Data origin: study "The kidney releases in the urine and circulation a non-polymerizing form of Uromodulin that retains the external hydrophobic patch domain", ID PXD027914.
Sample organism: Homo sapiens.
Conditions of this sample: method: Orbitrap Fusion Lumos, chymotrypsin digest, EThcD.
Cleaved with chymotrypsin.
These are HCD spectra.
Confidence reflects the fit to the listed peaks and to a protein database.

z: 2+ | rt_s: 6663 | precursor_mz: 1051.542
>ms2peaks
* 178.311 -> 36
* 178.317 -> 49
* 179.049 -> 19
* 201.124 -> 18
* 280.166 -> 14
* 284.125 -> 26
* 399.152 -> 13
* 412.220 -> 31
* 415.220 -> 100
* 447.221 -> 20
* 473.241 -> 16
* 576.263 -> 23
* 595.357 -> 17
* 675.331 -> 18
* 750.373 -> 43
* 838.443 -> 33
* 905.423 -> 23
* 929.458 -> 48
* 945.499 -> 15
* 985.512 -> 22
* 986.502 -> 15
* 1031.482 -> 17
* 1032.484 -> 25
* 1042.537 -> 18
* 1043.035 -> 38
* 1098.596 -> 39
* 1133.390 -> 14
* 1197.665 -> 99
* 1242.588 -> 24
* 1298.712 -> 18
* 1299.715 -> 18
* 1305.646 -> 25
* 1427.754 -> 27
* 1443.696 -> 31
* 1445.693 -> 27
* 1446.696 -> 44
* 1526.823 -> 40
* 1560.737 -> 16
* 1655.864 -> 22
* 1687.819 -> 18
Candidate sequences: {"[Gln->pyro-Glu]-QVKQKGADFLVTEVENGGSL": "strong"}
Mods: cyclisation to pyroglutamate on the N-terminus | Share of listed intensity explained: 43% | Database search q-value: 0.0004 | Order not fixed by the main ion series: Q1-K5, G6-D8, N16-L20
Identified fragments:
1197.665 b11
1526.823 b14
1098.596 b10
1043.035 p-NH3(2+)
838.443 b8
1427.754 b13
576.263 y6
905.423 y9
985.512 b9
1655.864 b15
447.221 y5
1042.537 p-H2O(2+)
201.124 y2-H2O
1299.715 b12+i
675.331 y7
1298.712 b12
595.357 b5